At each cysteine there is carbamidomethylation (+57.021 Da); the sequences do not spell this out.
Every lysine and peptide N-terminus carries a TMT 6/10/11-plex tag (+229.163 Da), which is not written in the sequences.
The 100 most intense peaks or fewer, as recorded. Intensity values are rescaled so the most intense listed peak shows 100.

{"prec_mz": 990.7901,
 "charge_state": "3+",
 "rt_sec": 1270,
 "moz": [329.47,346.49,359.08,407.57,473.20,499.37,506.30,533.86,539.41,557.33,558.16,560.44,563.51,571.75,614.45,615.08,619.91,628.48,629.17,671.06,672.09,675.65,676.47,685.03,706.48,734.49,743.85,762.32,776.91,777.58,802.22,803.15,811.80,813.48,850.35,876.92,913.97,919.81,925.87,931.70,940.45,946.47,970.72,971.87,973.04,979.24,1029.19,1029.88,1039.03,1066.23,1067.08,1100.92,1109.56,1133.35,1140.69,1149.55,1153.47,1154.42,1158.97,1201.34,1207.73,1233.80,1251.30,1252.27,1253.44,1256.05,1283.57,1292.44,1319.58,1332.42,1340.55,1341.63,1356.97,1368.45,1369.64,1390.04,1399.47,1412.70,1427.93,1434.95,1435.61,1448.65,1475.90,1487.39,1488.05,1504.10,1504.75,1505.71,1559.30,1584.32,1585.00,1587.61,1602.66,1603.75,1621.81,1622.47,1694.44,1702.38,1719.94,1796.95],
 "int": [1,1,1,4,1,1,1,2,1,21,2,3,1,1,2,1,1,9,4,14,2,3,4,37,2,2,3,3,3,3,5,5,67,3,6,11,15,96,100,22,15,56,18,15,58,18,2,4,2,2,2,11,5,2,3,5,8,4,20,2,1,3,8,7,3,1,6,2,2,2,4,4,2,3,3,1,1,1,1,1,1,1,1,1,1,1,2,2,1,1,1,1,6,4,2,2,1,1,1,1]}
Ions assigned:
y5 557.33
y13 1251.30
y16 +PSS(+79.97) 1602.66
b4 560.44
b6 +PR 813.48
b11²⁺ 628.48
b12²⁺ +I 685.03
b14²⁺ +PS 776.91
b20²⁺ 1067.08
y13-H3PO4 1153.47
y16-H3PO4 1504.75
b15-H3PO4²⁺ 811.80
b18-H3PO4²⁺ 946.47
b23-H3PO4²⁺ 1158.97
y5 M+1 558.16
y13 M+1 1252.27
y16 M+1 1603.75
ID: ATASPRPSSGNIPSS(+79.97)PTASGGGS(+79.97)PTSPR
Confidence in the match: 0.80
Could also be: ATASPRPSSGNIPSS(+79.97)PTAS(+79.97)GGGSPTSPR [0.05]
Positional isomers that this scan does not fully resolve.
Source protein: Bridging integrator 2 (BIN2, Q9UBW5) | Protein's organism: Homo sapiens

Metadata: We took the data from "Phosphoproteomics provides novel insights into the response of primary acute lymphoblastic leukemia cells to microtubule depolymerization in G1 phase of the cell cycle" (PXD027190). The sample originates from Homo sapiens. Experimental condition: strain: ALL-5 primary acute lymphoblastic leukemia cells; material: cells (G1 phase, elutriated); health: acute lymphoblastic leukemia; medium: Iscove's Modified Dulbecco's Medium with supplements; extract: phosphopeptide enriched (TiO2 and Fe-NTA). Digestion: trypsin. MS/MS acquired on Orbitrap Fusion Lumos. The fragment scans are low resolution (about ±0.5 m/z).